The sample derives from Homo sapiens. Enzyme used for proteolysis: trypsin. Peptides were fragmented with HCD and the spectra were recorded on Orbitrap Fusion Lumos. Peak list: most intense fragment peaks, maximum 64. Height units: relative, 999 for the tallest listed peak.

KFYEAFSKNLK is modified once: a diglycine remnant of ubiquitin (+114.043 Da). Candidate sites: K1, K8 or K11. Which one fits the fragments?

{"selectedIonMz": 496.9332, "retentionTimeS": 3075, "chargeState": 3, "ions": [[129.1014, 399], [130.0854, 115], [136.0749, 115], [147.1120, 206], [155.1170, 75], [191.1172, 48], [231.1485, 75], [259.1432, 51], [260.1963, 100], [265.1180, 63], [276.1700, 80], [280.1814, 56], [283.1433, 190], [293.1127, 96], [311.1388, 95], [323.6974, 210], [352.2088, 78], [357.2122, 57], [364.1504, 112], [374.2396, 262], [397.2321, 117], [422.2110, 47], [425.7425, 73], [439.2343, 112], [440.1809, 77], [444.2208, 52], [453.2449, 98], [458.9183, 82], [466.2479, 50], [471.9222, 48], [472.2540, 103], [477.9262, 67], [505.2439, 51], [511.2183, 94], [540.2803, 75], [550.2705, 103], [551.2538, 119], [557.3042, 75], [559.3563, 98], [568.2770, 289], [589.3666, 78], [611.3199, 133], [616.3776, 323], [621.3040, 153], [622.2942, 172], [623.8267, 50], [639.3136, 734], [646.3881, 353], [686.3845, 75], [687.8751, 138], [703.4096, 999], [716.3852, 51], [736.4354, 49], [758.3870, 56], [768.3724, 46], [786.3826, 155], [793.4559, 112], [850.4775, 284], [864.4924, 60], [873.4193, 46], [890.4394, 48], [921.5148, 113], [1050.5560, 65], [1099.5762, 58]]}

There is a fit between y1+ at 147.1120 and y2+ at 260.1963 and K8, and none between y1+ at 147.1120 and y2+ at 260.1963 and K11. Looking at y4+ at 616.3776, b5+ at 639.3136 and y5+ at 703.4096, the match is with K8, not with K1. Position of the modification: K8. Written out: KFYEAFSK(+114.04)NLK.

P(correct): 99%
Marked peaks:
* 129.1014 = y1-H2O+
* 130.0854 = y1-NH3+
* 136.0749 = imm. Y
* 147.1120 = y1+
* 259.1432 = b2-NH3+
* 260.1963 = y2+
* 265.1180 = int(YE-CO)
* 276.1700 = b2+
* 283.1433 = int(FY-CO)
* 293.1127 = int(YE)
* 311.1388 = int(FY)
* 352.2088 = y5++
* 357.2122 = y3-NH3+
* 364.1504 = int(YEA)
* 374.2396 = y3+
* 422.2110 = b3-NH3+
* 425.7425 = y6++
* 439.2343 = b3+
* 440.1809 = int(FYE)
* 444.2208 = int(SK(+114.04)N)
* 511.2183 = int(FYEA)
* 540.2803 = a4+
* 550.2705 = b4-H2O+
* 551.2538 = b4-NH3+
* 557.3042 = int(SK(+114.04)NL)
* 568.2770 = b4+
* 611.3199 = a5+
* 616.3776 = y4+
* 621.3040 = b5-H2O+
* 639.3136 = b5+
* 686.3845 = y5-NH3+
* 703.4096 = y5+
* 758.3870 = a6+
* 768.3724 = b6-H2O+
* 786.3826 = b6+
* 850.4775 = y6+
* 873.4193 = b7+
* 921.5148 = y7+
* 1050.5560 = y8+